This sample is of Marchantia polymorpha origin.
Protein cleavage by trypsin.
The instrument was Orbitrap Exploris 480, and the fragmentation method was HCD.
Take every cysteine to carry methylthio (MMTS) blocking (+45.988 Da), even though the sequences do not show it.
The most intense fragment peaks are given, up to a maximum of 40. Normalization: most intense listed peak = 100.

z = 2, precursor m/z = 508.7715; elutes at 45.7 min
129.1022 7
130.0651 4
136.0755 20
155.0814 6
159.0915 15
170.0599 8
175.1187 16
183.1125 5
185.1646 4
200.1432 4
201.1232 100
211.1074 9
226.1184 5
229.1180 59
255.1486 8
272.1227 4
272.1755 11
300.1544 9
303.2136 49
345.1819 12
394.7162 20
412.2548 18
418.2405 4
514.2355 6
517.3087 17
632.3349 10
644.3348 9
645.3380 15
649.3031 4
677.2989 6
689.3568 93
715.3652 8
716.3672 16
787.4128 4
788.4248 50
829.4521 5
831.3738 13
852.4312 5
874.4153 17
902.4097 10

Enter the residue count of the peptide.
The peptide has 9 residues.

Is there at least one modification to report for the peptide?
Nope.

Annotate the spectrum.
175.1187 -> y1, 303.2136 -> y2, 418.2405 -> y3, 517.3087 -> y4, 632.3349 -> y5, 689.3568 -> y6, 345.1819 -> y6²⁺, 788.4248 -> y7, 394.7162 -> y7²⁺, 229.1180 -> b2, 211.1074 -> b2-H2O, 201.1232 -> a2, 272.1227 -> internal-VGD

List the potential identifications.
#1 DLVGDVDKR (0.99)

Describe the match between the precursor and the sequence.
The deviation from the calculated m/z of 508.7722 is -1.4 ppm.

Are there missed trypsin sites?
The missed-cleavage count is 1, with no cut after K8.